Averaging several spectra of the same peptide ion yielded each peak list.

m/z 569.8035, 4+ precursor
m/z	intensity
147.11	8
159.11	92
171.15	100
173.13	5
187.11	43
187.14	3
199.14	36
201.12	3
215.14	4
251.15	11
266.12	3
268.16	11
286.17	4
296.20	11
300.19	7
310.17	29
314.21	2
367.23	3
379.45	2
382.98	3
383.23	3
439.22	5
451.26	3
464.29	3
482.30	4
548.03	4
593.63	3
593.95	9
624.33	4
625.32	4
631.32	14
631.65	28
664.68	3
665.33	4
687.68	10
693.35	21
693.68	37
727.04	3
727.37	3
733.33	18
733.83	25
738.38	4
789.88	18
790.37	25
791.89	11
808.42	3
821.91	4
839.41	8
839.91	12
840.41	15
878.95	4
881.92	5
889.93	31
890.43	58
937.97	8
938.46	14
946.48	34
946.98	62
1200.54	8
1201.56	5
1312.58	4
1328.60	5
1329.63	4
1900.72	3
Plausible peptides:
* VVSVLTVLH[Oxidation]QDW[Oxidation]LNGK[Oxidation]EYK, 99%
Modifications: oxidation on H9, oxidation on W12 and oxidation on K16
Cleavages seen: 10 of 18
What each peak is:
147.11	y1
171.15	a2
199.14	b2
268.16	b3-H2O
286.17	b3
296.20	int(VLT-H2O)
300.19	int(SVL)
310.17	y2
314.21	int(VLT)
367.23	b4-H2O
439.22	y3
593.63	y14³⁺
631.32	y15³⁺
631.65	y15³⁺ iso1
693.35	y17³⁺
693.68	y17³⁺ iso1
733.33	y11²⁺
733.83	y11²⁺ iso1
789.88	y12²⁺
790.37	y12²⁺ iso1
839.41	y13²⁺
839.91	y13²⁺ iso1
840.41	y13²⁺ iso2
889.93	y14²⁺
890.43	y14²⁺ iso1
937.97	y15-NH3²⁺
938.46	y15-NH3²⁺ iso1
946.48	y15²⁺
946.98	y15²⁺ iso1

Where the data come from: Fragmentation = HCD.